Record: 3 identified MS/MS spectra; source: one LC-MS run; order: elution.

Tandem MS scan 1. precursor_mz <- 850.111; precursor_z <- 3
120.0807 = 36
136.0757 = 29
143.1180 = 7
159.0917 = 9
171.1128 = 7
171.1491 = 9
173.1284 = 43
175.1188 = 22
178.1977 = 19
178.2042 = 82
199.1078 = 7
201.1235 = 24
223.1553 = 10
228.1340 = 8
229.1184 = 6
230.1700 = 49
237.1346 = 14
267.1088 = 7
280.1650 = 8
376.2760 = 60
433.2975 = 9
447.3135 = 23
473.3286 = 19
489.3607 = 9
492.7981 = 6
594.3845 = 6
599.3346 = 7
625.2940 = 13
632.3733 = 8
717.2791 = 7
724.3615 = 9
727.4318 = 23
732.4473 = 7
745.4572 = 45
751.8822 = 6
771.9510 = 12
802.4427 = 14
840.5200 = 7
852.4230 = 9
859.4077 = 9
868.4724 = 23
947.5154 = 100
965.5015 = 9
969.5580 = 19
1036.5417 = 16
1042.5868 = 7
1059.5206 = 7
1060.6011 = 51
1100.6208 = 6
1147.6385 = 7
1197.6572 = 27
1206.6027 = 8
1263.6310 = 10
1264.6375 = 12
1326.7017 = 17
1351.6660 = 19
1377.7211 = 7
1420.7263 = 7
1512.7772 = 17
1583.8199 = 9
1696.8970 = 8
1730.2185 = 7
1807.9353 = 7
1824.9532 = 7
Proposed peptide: TVESAHVQLAWEHISDLASSVLR - 0.99
Modified residues: none | Chemical formula: C112H178N32O36 | Bonds covered: 13 of 22 | Protein's organism: Mus musculus
Ions assigned: 175.1188 y1; 632.3733 y6; 745.4572 y7; 947.5154 y9; 1060.6011 y10; 1197.6572 y11; 599.3346 y11^2; 1326.7017 y12; 1512.7772 y13; 1583.8199 y14; 1696.8970 y15; 1824.9532 y16; 201.1235 b2; 625.2940 b6; 724.3615 b7; 852.4230 b8; 965.5015 b9; 1036.5417 b10; 1351.6660 b12; 1042.5868 y10-H2O; 1807.9353 y16-NH3; 173.1284 a2; 228.1340 internal VQ; 229.1184 internal VE; 237.1346 internal HV; 267.1088 internal EH; 159.0917 imm W

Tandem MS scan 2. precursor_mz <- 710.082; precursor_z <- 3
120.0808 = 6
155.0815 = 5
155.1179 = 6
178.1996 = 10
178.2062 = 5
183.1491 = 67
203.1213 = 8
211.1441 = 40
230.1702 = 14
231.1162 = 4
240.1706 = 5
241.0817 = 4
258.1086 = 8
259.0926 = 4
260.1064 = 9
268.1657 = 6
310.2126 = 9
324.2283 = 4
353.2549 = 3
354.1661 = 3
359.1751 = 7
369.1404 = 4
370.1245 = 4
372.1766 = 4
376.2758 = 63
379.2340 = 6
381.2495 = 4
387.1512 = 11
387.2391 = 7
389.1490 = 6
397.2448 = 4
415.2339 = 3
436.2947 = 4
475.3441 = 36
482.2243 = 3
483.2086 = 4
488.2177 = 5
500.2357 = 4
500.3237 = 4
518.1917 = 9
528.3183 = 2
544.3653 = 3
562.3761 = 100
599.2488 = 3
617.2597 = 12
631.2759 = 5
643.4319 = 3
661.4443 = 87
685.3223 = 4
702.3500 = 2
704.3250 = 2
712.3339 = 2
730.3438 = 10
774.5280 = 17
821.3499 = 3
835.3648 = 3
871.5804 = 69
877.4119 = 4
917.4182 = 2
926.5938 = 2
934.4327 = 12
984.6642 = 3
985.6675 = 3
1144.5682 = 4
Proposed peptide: VMQEEIFGPILPIVSVK[TMT6plex] - 0.99
Modified residues: a TMT 6/10/11-plex tag on K17 | Chemical formula: C97[13C]4H167N20[15N]O26S | Bonds covered: 14 of 16
Ions assigned: 376.2758 y1; 475.3441 y2; 562.3761 y3; 661.4443 y4; 774.5280 y5; 871.5804 y6; 436.2947 y6^2; 984.6642 y7; 231.1162 b2; 359.1751 b3; 488.2177 b4; 617.2597 b5; 730.3438 b6; 877.4119 b7; 934.4327 b8; 1144.5682 b10; 544.3653 y3-H2O; 643.4319 y4-H2O; 599.2488 b5-H2O; 712.3339 b6-H2O; 203.1213 a2; 702.3500 a6; 155.0815 internal GP; 183.1491 internal PI-CO; 211.1441 internal PI; 241.0817 internal EE-H2O; 258.1086 internal QE; 259.0926 internal EE; 260.1064 internal MQ; 268.1657 internal GPI; 310.2126 internal PIV; 324.2283 internal PIL; 354.1661 internal EEI-H2O; 369.1404 internal QEE-H2O; 372.1766 internal EEI; 381.2495 internal GPIL; 387.1512 internal QEE; 389.1490 internal MQE; 397.2448 internal PIVS; 415.2339 internal IFGP; 500.2357 internal QEEI; 518.1917 internal MQEE; 120.0808 imm F; 230.1702 tag ion; 985.6675 y7+i

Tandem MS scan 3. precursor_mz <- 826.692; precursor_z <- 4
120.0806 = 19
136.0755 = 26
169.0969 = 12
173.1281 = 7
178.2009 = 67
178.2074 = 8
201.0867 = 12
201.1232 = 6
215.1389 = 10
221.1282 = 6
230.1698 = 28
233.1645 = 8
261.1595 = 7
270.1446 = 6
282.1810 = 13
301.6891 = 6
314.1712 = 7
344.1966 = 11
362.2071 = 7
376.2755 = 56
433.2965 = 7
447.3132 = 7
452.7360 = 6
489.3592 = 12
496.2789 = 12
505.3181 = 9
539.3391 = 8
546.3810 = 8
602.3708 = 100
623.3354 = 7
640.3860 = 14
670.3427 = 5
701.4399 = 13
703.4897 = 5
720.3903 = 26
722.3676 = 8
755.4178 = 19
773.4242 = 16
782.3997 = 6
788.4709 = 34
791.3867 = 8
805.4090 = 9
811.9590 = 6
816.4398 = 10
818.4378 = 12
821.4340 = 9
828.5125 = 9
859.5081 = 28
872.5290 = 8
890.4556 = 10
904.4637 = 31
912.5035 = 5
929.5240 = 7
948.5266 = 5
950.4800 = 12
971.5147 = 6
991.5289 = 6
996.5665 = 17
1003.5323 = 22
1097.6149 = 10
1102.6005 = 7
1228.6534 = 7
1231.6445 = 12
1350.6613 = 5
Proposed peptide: LFTLAESLGGYESLAELPAIMTHASVPEK[TMT6plex] - 0.90
Modified residues: a TMT 6/10/11-plex tag on K29 | Chemical formula: C147[13C]4H240N33[15N]O46S | Bonds covered: 13 of 28 | Protein's organism: Mus musculus
Ions assigned: 376.2755 y1; 505.3181 y2; 602.3708 y3; 301.6891 y3^2; 701.4399 y4; 788.4709 y5; 859.5081 y6; 996.5665 y7; 1097.6149 y8; 1228.6534 y9; 755.4178 y12^2; 811.9590 y13^2; 261.1595 b2; 362.2071 b3; 344.1966 b3-H2O; 971.5147 b10-H2O; 1350.6613 b13-H2O; 233.1645 a2; 169.0969 internal PA; 173.1281 internal SL-CO; 201.0867 internal AE; 201.1232 internal SL; 215.1389 internal TL; 282.1810 internal LPA; 314.1712 internal LAE; 120.0806 imm F; 136.0755 imm Y; 230.1698 tag ion

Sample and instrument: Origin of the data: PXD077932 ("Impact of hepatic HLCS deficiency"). This sample is of Mus musculus origin. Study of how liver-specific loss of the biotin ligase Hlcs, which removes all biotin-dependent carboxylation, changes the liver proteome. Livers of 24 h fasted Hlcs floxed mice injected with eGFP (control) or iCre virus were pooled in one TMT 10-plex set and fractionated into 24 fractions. Conditions of this sample: run type: fraction series; material: liver; genotype: Hlcs floxed; time: 24 h fasted; tmt mix: eGFP-injected control and iCre-injected Hlcs liver knockout; fraction: 9. Digestion of the proteins employed trypsin. These are HCD spectra acquired on Orbitrap Fusion Lumos.